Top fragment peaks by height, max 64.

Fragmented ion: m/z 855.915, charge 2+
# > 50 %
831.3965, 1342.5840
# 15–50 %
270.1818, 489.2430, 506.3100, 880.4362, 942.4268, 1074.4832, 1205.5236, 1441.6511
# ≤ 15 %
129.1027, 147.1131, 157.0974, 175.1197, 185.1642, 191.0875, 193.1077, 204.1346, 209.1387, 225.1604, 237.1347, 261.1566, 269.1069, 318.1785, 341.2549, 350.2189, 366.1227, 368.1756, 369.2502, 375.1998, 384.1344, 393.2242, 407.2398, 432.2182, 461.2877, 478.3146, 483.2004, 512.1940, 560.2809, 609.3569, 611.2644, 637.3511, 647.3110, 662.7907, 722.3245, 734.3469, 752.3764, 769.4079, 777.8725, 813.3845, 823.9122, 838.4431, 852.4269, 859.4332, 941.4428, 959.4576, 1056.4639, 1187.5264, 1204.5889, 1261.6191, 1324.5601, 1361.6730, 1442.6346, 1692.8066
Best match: GVIVHMDQPSSAGGGGGGK (confident, 99%)
Modified residues: none
Molecular formula: C70H115N23O25S
Theoretical neutral mass: 1709.8155 Da
Matched intensity: 88%
From protein: Ribonuclease E (rne, A0ABY3Z6B9)
Protein positions: 1008-1026
Species: Streptomyces rimosus
Measured neutral mass: 1709.815 Da
Stretches of unproven order: G1-V2
Fragment assignments: 1342.5840 [y15]; 831.3965 [y11]; 1205.5236 [y14]; 270.1818 [b3]; 1074.4832 [y13]; 506.3100 [b5]; 489.2430 [y7]; 1441.6511 [y16]; 942.4268 [y12-NH3]; 880.4362 [b8]; 959.4576 [y12]; 637.3511 [b6]; 478.3146 [a5]; 752.3764 [b7]; 647.3110 [y9]; 129.1027 [a2]; 560.2809 [y8]; 375.1998 [y5]; 512.1940 [internal-HMDQ]; 269.1069 [internal-HM]; 432.2182 [y6]; 734.3469 [y10]; 237.1347 [internal-VH]; 384.1344 [internal-HMD]; 318.1785 [y4]; 261.1566 [y3]; 369.2502 [b4]; 204.1346 [y2]; 157.0974 [b2]; 483.2004 [internal-VHMD]; 813.3845 [y11-H2O]; 1056.4639 [y13-H2O]; 777.8725 [y17 2+]; 350.2189 [internal-IVH]; 941.4428 [y12-H2O]; 147.1131 [y1]; 341.2549 [a4]; 368.1756 [internal-VHM]; 662.7907 [y15-H2O 2+]; 1204.5889 [b12-H2O]; 609.3569 [a6]; 209.1387 [internal-VH-CO]

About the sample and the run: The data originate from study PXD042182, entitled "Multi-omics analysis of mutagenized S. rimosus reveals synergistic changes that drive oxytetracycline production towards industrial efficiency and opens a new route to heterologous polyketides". In terms of species, the sample is from Streptomyces rimosus subsp. rimosus. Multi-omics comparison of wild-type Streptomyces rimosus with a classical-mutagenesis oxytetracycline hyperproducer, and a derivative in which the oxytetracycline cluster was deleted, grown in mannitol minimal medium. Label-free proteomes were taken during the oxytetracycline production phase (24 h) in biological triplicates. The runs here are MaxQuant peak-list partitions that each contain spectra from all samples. Sample details: material: cells. Peptides were produced with trypsin as the protease. Instrument of acquisition: Q Exactive HF. Where isotope peaks gave a fragment's charge, it was converted to its singly charged m/z.